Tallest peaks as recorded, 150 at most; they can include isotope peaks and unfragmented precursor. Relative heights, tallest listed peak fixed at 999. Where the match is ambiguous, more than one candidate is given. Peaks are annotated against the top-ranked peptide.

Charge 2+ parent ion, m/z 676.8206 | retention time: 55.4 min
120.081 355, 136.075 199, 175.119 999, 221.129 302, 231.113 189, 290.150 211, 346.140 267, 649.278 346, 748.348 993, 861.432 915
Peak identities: {"120.081": "Imm-F", "175.119": "y1+", "290.150": "y2+", "649.278": "y5+", "748.348": "y6+", "861.432": "y7+"}
Putative IDs:
* AGDTFIVTEEDR | favoured
* AGDTFLVTEEDR | outside chance
Observed mass: 1351.627 Da

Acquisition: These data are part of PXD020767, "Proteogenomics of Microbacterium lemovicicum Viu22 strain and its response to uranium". organism=Microbacterium sp. LEw-1055. Sample details: strain: Viu22. The digest was prepared with trypsin. Data acquired on Q Exactive HF.